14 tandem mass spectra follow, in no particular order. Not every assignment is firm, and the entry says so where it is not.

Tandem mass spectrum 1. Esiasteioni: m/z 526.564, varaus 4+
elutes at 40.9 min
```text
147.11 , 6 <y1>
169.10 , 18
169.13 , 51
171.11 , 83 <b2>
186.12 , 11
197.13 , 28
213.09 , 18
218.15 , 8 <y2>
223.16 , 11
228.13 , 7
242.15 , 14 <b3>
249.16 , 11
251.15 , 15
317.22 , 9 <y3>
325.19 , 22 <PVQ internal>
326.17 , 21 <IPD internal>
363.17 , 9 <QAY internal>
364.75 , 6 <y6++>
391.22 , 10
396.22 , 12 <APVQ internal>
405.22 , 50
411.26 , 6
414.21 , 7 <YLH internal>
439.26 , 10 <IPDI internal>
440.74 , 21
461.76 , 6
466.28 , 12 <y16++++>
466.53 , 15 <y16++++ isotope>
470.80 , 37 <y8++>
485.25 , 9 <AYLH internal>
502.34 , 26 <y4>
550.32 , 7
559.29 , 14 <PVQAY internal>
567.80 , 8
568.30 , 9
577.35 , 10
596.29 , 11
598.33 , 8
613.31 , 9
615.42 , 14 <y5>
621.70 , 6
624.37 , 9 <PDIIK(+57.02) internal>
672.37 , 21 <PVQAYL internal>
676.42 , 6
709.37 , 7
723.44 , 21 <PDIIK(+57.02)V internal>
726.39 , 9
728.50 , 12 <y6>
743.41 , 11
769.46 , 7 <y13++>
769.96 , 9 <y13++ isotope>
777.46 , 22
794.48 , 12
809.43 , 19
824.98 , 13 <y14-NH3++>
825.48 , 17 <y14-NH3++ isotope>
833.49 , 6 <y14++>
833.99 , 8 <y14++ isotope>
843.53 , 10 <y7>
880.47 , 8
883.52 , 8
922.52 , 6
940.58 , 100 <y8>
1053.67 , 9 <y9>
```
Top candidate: GLAPVQAYLHIPDIIK(+57.02)VAK
ID confidence: 0.75
Observed mass: 2102.227 Da

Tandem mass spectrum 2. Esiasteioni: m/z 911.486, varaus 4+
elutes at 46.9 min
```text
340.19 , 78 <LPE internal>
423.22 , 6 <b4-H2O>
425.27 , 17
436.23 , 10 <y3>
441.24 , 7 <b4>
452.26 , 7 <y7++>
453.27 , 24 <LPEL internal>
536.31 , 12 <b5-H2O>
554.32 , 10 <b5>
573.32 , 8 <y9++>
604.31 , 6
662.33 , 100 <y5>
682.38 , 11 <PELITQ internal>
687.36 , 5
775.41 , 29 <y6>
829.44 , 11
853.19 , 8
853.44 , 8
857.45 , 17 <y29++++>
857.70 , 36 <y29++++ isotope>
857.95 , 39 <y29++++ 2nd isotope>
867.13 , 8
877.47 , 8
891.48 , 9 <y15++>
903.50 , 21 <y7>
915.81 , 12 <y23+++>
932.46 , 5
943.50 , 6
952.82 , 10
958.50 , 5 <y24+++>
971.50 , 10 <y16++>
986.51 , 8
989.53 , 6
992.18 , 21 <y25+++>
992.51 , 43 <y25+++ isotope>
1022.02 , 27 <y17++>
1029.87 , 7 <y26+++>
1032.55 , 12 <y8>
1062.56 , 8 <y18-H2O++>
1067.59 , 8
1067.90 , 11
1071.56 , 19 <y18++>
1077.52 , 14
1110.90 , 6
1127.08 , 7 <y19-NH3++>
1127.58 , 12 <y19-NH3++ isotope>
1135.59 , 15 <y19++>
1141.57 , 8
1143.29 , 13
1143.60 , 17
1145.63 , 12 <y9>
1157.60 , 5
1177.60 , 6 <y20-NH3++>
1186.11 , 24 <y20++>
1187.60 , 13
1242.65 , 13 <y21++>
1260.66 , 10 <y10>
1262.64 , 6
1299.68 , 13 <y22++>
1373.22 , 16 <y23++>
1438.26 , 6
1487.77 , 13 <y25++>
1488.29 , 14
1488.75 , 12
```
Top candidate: TLPELITQFNLTQVTC(+57.02)HSALLDLEKLPEFNR selected as M+2
ID confidence: 0.99
Chemical formula: C163H262N42O50S | From protein: Nondiscriminating glutamyl-tRNA synthetase EARS2, mitochondrial (EARS2, Q5JPH6) | Observed mass: 3641.915 Da (M+2 peak) | Order not fixed by the main ion series: T1-L2, P3-E4, H17-L21, P27-E28, F29-R31

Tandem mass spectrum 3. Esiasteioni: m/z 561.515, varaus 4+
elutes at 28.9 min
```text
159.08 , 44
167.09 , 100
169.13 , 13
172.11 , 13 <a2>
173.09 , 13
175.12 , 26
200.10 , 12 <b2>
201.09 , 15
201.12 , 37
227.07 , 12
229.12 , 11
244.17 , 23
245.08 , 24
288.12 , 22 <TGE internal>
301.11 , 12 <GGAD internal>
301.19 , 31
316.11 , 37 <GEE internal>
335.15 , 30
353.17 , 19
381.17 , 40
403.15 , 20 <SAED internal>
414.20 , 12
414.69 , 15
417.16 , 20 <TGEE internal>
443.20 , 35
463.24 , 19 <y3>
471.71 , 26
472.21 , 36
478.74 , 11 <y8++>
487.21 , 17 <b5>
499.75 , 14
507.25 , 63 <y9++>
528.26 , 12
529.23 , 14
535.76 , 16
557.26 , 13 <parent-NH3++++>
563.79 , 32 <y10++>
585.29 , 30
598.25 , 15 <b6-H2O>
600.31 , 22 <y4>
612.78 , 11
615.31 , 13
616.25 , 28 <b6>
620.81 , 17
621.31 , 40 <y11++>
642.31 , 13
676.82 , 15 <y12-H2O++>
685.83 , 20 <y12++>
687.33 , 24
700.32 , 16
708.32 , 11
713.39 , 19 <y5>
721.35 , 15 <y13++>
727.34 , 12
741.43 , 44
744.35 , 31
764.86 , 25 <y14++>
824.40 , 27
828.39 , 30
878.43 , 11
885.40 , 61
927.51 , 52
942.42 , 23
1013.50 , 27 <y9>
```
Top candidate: (+57.02)-AATGEEVSAEDLGGADLHC(+57.02)RK
ID confidence: 0.55
Next best: AATGE(+57.02)EVSAEDLGGADLHC(+57.02)RK, probability 0.10
Observed mass: 2242.031 Da

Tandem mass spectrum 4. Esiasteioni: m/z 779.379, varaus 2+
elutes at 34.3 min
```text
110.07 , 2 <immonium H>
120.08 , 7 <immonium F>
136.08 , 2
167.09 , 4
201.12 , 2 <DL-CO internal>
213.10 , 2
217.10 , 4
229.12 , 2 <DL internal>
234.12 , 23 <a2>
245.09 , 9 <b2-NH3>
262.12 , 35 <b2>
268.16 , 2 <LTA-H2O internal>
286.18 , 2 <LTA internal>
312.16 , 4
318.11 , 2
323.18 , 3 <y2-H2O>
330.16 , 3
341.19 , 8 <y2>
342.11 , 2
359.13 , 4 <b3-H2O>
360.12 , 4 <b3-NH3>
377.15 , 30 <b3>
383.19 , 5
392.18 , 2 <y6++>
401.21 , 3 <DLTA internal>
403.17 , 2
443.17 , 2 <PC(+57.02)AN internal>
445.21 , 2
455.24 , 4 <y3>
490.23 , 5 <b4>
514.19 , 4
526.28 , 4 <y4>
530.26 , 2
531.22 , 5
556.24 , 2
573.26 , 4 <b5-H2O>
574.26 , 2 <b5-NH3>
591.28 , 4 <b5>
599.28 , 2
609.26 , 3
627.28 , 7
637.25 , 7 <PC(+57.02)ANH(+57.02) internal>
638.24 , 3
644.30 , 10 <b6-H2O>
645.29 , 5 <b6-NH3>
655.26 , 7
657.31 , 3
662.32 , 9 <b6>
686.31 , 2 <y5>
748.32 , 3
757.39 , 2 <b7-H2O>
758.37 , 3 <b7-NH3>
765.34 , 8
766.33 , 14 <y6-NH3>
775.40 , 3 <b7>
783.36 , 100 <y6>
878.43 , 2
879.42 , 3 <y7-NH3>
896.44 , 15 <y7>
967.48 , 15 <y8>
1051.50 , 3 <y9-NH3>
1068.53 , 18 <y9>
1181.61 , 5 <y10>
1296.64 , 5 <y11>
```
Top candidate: NFDLTAIPC(+57.02)ANH(+57.02)K
ID confidence: 0.75
Observed mass: 1556.743 Da

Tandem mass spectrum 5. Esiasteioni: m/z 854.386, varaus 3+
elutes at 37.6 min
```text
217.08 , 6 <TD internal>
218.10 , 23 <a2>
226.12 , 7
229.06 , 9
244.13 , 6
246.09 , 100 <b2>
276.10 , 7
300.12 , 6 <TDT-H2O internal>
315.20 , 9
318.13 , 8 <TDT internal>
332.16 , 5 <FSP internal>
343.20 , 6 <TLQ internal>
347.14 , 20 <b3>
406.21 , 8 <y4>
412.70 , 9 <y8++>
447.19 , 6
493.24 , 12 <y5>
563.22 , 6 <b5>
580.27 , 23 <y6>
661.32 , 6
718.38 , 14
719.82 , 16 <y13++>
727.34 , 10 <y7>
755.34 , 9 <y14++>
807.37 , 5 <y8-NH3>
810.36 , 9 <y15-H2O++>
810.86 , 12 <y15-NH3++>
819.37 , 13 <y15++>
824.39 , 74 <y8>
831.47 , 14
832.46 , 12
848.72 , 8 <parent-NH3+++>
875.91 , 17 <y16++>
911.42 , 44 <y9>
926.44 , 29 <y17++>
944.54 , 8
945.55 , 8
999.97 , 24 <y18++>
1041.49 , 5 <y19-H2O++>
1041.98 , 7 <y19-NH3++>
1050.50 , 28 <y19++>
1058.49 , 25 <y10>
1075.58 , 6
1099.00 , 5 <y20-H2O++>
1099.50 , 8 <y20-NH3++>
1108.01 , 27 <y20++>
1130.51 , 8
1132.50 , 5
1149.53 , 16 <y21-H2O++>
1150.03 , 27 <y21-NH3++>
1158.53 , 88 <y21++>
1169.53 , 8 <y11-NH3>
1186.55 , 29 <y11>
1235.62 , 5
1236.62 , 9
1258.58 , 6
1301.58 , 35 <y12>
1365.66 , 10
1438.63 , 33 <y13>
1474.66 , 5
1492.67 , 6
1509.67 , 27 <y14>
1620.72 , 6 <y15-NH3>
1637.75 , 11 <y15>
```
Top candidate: (+43.01)-AMTDTFTLQAHDQFSPFSSSSGR
ID confidence: 0.45
Observed mass: 2560.136 Da

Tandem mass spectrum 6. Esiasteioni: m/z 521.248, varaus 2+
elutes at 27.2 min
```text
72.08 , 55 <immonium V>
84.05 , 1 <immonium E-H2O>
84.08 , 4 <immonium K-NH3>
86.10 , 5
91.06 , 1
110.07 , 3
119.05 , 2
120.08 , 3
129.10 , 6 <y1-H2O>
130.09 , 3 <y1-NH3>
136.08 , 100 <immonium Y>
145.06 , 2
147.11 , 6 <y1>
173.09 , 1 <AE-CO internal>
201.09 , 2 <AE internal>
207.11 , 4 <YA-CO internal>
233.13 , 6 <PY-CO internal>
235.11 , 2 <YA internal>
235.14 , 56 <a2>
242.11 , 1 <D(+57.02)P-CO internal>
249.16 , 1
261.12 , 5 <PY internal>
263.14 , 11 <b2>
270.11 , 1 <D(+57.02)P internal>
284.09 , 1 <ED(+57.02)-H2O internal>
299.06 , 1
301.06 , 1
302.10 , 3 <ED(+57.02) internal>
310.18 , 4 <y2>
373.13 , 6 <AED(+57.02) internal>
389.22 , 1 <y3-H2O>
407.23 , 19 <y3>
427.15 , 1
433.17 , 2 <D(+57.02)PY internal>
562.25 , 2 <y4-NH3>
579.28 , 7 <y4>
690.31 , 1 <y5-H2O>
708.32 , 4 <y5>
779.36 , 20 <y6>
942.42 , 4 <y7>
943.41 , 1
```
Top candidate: VYAED(+57.02)PYK
ID confidence: 0.75
Observed mass: 1040.481 Da

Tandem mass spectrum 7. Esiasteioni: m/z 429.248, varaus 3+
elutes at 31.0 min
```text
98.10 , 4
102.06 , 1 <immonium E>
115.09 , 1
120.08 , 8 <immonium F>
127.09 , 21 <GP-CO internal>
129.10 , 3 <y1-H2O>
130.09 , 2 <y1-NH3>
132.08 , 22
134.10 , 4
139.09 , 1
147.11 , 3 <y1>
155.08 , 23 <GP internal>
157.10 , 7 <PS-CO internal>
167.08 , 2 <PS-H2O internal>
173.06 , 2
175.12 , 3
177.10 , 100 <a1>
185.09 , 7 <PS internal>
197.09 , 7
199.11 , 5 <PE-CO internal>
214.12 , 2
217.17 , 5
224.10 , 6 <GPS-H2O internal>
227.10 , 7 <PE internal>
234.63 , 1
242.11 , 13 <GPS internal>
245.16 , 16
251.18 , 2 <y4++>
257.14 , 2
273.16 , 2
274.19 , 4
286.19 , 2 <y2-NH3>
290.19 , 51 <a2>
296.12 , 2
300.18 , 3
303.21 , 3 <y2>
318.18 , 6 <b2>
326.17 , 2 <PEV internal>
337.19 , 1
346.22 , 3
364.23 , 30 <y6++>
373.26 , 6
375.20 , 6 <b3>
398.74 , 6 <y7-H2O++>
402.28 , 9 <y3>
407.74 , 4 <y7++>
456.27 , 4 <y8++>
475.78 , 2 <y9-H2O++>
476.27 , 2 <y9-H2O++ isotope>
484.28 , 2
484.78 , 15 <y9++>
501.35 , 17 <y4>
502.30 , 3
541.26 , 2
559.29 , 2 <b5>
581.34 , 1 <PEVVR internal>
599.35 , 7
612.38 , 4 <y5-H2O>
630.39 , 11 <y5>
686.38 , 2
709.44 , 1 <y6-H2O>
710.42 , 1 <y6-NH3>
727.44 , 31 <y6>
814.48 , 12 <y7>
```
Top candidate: (+57.02)-FIGPSPEVVRK
ID confidence: 0.75
Observed mass: 1284.722 Da

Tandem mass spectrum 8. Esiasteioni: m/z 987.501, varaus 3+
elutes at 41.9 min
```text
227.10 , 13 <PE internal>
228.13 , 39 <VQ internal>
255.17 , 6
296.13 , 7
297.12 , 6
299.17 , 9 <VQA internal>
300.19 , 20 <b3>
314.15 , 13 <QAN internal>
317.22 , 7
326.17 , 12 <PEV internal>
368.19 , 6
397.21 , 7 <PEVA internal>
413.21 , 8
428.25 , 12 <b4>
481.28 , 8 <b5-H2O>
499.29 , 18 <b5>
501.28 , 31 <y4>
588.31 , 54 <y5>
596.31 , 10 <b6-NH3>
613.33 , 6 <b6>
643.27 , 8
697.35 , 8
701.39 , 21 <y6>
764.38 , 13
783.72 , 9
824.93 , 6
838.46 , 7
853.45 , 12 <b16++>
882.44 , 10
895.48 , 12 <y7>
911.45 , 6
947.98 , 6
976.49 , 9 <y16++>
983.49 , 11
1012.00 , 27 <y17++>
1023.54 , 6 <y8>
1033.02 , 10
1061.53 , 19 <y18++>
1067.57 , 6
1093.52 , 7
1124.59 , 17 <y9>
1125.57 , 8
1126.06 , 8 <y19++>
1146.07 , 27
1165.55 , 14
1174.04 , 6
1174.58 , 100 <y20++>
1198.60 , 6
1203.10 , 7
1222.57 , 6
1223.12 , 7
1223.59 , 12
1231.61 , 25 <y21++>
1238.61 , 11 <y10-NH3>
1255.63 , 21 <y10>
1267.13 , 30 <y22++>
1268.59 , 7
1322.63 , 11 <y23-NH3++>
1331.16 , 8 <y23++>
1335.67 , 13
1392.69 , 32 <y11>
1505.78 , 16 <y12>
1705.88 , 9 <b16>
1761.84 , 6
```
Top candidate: SLVQANPEVAMDSIIHMTQH(+57.02)ISPTQR
ID confidence: 0.75
Observed mass: 2959.481 Da

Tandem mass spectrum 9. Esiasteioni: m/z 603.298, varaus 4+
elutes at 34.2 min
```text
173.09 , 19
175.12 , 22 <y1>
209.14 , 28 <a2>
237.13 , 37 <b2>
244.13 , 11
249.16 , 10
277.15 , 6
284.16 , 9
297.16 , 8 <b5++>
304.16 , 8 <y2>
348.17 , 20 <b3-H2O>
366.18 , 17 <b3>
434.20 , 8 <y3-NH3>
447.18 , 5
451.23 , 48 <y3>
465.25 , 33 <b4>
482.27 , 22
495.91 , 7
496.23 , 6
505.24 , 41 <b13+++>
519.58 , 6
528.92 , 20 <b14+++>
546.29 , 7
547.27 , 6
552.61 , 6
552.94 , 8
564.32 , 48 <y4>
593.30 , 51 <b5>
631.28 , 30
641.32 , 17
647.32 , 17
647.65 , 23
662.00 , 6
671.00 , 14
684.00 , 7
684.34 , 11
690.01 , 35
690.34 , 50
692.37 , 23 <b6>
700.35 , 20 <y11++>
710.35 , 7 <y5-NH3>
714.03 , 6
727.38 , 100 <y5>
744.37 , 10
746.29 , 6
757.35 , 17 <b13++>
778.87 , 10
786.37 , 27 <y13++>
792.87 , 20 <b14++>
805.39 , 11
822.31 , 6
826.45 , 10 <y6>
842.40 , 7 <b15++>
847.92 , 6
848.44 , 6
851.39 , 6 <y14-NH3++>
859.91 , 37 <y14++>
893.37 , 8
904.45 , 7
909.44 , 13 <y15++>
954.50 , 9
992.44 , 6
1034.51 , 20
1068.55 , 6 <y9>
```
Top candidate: HVEVQVFGDHH(+57.02)GNAVYLFER
ID confidence: 0.35
Next best: HVEVQVFGDH(+57.02)HGNAVYLFER, probability 0.35
Observed mass: 2409.163 Da

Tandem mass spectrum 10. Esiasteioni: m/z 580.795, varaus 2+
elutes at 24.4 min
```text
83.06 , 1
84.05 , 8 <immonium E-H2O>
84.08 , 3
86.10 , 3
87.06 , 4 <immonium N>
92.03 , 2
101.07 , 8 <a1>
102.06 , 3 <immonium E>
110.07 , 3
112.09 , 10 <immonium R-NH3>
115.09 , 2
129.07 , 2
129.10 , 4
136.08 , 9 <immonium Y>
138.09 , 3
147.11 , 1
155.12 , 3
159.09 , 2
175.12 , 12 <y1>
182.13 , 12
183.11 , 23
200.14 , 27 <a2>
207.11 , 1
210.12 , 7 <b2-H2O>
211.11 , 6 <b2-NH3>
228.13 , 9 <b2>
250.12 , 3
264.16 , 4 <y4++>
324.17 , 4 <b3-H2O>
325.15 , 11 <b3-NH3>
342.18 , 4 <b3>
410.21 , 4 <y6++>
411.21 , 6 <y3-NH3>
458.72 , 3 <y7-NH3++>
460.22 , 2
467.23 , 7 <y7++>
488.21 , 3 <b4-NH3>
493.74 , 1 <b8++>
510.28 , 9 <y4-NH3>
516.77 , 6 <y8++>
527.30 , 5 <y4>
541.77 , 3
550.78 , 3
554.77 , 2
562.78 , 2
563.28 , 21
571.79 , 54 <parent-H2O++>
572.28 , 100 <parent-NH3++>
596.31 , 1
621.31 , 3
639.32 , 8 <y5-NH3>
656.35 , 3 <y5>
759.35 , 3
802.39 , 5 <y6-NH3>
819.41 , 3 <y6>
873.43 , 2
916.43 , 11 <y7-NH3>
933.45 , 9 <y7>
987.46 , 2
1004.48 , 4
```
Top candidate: QVNYEVD(-18.01)RR
ID confidence: 0.85
Chemical formula: C49H77N17O16 | From protein: Acetyl-CoA carboxylase 1 (ACACA, Q13085) | Observed mass: 1159.575 Da | Order not fixed by the main ion series: V6-R8

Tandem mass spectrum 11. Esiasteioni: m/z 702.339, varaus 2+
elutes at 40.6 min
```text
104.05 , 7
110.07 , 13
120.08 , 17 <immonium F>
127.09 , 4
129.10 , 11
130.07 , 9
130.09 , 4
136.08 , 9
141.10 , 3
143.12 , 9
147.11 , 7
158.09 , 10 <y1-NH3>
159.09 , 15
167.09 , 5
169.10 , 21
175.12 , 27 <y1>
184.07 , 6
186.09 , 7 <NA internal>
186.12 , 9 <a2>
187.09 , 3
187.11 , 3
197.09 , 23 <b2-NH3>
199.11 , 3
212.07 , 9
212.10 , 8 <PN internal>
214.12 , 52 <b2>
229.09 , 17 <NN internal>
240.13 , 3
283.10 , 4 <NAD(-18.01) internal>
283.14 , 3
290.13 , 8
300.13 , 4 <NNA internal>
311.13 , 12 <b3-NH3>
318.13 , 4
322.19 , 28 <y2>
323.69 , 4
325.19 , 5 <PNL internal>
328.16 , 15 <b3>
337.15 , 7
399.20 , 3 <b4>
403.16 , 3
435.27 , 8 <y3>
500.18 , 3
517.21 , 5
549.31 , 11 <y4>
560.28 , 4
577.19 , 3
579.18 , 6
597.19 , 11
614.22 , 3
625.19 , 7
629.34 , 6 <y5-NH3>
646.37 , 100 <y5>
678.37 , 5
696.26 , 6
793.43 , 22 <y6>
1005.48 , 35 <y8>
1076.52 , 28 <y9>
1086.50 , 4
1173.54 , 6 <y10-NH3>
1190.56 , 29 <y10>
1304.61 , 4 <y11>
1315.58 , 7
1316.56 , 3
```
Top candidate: VNNAD(-18.01)DFPNLFR
ID confidence: 0.45
Next best: VNNADD(-18.01)FPNLFR, probability 0.45
From protein: Acetyl-CoA carboxylase 1 (ACACA, Q13085) | Observed mass: 1402.663 Da

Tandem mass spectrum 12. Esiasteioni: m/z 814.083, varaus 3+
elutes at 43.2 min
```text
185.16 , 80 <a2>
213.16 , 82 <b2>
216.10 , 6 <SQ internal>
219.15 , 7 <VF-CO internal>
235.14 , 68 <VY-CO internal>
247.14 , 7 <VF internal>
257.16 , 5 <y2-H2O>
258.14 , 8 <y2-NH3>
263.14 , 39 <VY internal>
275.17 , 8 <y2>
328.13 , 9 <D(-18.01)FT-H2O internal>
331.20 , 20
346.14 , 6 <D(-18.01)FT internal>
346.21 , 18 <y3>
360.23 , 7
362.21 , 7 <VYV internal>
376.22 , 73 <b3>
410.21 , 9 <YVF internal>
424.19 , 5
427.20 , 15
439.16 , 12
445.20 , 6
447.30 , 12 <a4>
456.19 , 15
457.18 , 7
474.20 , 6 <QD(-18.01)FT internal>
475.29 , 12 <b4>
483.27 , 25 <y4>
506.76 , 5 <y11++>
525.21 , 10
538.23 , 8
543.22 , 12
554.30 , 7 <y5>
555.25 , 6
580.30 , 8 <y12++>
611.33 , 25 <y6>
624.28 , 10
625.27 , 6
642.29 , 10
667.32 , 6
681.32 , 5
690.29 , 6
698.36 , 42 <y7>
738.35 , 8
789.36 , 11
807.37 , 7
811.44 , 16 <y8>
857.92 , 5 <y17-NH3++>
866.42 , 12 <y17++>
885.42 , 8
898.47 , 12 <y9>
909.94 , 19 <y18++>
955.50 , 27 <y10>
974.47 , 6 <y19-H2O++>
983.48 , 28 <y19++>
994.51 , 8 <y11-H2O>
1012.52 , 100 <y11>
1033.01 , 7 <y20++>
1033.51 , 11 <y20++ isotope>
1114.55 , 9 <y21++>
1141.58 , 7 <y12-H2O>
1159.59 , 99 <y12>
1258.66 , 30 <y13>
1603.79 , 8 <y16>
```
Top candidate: LVYVFSQD(-18.01)FTVFGGSLSGAHAQK
ID confidence: 0.80
Next best: LVYVFSQDFT(-18.01)VFGGSLSGAHAQK, probability 0.05
From protein: Propionyl-CoA carboxylase beta chain, mitochondrial (PCCB, P05166) | Observed mass: 2439.227 Da

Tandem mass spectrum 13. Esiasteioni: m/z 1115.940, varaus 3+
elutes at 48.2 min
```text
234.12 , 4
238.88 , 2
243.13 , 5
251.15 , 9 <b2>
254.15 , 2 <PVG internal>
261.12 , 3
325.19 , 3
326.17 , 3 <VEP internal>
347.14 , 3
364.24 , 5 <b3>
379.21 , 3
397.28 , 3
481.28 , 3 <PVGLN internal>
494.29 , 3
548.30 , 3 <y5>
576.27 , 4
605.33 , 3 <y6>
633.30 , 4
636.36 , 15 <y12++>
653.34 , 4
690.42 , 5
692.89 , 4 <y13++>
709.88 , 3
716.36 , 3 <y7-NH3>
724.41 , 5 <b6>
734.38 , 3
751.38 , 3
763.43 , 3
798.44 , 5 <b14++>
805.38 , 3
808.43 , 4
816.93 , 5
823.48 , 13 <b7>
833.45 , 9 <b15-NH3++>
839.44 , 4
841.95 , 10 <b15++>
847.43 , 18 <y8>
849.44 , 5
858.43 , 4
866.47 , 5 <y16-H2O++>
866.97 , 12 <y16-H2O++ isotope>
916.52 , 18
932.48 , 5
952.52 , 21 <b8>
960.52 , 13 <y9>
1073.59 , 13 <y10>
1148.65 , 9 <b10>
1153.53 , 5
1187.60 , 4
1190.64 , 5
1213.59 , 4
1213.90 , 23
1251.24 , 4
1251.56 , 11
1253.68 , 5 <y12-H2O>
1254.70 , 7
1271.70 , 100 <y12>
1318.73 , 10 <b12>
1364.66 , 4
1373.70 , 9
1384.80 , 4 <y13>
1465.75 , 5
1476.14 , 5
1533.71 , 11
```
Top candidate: LHLVNFVEPVGLNYSMFIPTLLNQGTTAQK selected as M+1
ID confidence: 0.90
Chemical formula: C154H242N38O43S | From protein: Peroxisomal acyl-coenzyme A oxidase 1 (ACOX1, Q15067) | Observed mass: 3344.798 Da (M+1 peak) | Order not fixed by the main ion series: L1-H2, V4-F6, P9-V10, G11-L12, N13-Y14, M16-F17, P19-T20, N23-Q24, T26-K30

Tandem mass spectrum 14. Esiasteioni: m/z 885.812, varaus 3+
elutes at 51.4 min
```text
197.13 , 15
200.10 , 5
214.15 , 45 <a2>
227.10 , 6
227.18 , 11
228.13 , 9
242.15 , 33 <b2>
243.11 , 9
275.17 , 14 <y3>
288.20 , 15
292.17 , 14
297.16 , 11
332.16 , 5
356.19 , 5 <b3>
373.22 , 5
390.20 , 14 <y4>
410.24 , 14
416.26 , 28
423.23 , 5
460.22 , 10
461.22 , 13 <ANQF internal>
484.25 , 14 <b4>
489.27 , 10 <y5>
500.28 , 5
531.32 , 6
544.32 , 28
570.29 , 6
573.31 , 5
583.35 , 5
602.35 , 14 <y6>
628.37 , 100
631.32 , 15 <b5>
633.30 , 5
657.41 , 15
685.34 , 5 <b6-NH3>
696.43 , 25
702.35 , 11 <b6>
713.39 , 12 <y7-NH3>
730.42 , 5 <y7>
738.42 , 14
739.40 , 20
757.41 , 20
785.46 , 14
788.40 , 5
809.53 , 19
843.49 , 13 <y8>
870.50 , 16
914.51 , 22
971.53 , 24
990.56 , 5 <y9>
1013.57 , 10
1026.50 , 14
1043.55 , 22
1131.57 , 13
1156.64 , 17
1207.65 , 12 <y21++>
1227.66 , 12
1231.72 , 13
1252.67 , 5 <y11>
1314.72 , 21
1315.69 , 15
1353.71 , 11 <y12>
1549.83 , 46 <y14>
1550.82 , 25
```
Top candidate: (+57.02)-LANQFAIYKPVTDFFLQLVDAGK
ID confidence: 0.70
Observed mass: 2654.414 Da

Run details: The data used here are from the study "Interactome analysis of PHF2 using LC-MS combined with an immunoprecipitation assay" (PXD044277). This sample is of Homo sapiens origin. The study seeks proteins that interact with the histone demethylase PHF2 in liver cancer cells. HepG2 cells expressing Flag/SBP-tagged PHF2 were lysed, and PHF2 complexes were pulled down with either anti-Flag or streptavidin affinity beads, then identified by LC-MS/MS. HepG2 cells transfected with Flag/SBP-PHF2; anti-Flag or streptavidin affinity pull-down; SDS-PAGE, in-gel reduction, alkylation and trypsin digestion; nanoLC (Easy nLC-1000) Q Exactive, data-dependent top-20 MS/MS, 70 min gradient. Experimental condition: strain: HepG2; material: cells; genotype: overexpression of Flag/SBP-tagged PHF2; extract: streptavidin affinity pull-down; treatment: bait: Flag/SBP-PHF2. Proteolytic enzyme: trypsin. The measurements used Q Exactive as the mass spectrometer and HCD for fragmentation.